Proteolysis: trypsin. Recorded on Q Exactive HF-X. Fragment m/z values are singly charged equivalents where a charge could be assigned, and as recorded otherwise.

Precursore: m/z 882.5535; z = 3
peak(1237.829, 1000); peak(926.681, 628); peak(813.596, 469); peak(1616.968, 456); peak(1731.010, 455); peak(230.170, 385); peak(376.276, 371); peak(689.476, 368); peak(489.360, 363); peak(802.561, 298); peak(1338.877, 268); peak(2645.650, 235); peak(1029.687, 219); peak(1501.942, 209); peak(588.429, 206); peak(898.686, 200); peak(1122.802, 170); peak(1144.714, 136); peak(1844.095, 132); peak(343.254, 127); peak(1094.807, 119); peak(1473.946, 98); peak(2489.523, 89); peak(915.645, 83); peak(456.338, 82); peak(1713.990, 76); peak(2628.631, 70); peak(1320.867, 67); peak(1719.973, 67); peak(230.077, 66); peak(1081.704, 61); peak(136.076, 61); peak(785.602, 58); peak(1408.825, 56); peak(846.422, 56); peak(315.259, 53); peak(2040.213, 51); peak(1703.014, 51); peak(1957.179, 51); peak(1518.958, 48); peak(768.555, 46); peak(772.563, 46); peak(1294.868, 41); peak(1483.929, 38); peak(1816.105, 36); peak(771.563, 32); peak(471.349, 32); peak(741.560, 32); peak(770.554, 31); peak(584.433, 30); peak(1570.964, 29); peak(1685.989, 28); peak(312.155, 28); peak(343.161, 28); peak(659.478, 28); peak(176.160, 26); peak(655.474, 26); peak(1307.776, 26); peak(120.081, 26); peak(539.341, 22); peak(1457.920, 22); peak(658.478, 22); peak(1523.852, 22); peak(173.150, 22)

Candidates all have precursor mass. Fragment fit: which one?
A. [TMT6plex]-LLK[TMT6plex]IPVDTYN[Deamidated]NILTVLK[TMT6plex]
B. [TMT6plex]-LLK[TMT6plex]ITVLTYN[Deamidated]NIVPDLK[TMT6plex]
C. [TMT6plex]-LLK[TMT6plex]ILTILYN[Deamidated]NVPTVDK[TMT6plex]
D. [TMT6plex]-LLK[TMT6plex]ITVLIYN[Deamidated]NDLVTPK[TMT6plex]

Pick A, [TMT6plex]-LLK[TMT6plex]IPVDTYN[Deamidated]NILTVLK[TMT6plex]. b and y ions matched to peaks: 24 for A, 7 for B, 6 for C and 6 for D.

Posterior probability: 98%
Explained peaks: 1237.829 -> b7 | 926.681 -> b4 | 813.596 -> b3 | 1616.968 -> b10 | 1731.010 -> b11 | 230.170 -> intact tag | 376.276 -> y1 | 689.476 -> y4 | 489.360 -> y2 | 802.561 -> y5 | 1338.877 -> b8 | 2645.650 -> p | 1029.687 -> y7 | 1501.942 -> b9 | 588.429 -> y3 | 898.686 -> a4 | 1122.802 -> b6 | 1144.714 -> y8 | 1844.095 -> b12 | 343.254 -> b1 | 1094.807 -> a6 | 1473.946 -> a9 | 915.645 -> y6 | 456.338 -> b2 | 1713.990 -> b11-NH3 | 1320.867 -> b8-H2O | 1719.973 -> y13 | 230.077 -> int(N[Deamidated]N) | 136.076 -> Y immonium | 785.602 -> a3 | 1408.825 -> y10 | 315.259 -> a1 | 2040.213 -> b14-H2O | 1703.014 -> a11 | 1957.179 -> b13 | 1483.929 -> b9-H2O | 1816.105 -> a12 | 471.349 -> y2-H2O | 584.433 -> int(LK[TMT6plex]I) | 312.155 -> int(PVD) | 343.161 -> int(N[Deamidated]NI) | 1307.776 -> y9 | 1523.852 -> y11